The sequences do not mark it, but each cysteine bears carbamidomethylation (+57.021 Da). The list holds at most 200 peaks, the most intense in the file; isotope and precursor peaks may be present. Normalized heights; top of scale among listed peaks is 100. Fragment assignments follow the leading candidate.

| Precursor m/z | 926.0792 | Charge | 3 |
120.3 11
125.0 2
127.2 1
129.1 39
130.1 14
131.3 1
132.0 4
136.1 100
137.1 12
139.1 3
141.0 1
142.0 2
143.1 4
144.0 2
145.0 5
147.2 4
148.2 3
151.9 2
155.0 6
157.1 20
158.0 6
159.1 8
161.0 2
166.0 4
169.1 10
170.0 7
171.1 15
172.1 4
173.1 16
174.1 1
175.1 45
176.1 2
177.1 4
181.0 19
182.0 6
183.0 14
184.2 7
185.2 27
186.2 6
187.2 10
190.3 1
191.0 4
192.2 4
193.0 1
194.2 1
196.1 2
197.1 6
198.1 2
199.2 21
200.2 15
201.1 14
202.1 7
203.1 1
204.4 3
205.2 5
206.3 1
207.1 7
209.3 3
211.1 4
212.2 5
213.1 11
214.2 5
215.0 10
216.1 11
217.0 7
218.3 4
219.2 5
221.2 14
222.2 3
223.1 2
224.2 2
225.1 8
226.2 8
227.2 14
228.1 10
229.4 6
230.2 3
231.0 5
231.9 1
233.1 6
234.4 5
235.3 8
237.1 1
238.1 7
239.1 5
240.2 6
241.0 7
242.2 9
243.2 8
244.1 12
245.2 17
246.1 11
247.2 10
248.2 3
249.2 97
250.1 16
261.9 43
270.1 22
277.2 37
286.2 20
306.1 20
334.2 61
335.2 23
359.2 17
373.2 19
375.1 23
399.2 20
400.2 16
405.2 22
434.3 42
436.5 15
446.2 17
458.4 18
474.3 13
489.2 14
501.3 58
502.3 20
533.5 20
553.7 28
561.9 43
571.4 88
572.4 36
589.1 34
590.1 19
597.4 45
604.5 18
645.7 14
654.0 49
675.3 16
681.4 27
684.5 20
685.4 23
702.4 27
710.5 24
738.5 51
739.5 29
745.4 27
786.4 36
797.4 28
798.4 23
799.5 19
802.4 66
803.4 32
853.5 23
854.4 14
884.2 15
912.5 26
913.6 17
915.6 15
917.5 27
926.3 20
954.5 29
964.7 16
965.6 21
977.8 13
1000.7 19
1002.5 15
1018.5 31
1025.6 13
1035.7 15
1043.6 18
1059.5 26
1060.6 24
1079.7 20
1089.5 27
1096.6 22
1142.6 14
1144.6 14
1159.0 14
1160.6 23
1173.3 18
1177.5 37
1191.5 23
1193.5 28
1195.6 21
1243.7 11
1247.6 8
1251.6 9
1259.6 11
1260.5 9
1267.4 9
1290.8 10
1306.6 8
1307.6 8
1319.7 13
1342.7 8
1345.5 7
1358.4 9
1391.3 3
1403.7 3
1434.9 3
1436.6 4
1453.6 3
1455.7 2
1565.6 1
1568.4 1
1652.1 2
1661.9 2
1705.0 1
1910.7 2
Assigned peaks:
175.1,y1
306.1,y2
434.3,y3
571.4,y4
286.2,y4 2+
684.5,y5
797.4,y6
399.2,y6 2+
912.5,y7
1059.5,y8
1319.7,y10
589.1,y14 3+
964.7,y15 2+
1043.6,y17 2+
277.2,b2
334.2,b3
157.1,y1-H2O
1195.6,b11-H2O
249.2,a2
405.2,a4
136.1,imm. Y
572.4,y4 isotope
913.6,y7 isotope
What it could be:
1) LYGVEESAYSNEDEMFDLIHQMR: 0.99
PTMs: none | Molecular formula: C120H178N30O42S2 | Mass error: +0.0 ppm | Matched intensity: 27% | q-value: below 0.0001 | Stretches of unproven order: L1-Y2, V4-E6, S7-A8, S10-D13, E14-M15

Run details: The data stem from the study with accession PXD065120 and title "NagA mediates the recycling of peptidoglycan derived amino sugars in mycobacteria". Derived from Mycolicibacterium smegmatis. Whole-cell proteomics of Mycobacterium smegmatis wild type and a nagA deletion mutant grown in 7H9 medium to mid-exponential phase. The study asks how loss of the GlcNAc-6-P deacetylase NagA changes cell wall related protein abundance. Experimental condition: material: whole cells; medium: Middlebrook 7H9; time: mid-exponential phase (OD600 0.8); genotype: nagA deletion mutant. Enzyme used for proteolysis: trypsin. Measured on Orbitrap Fusion. Low-resolution MS/MS; allow 0.5 m/z on fragment masses.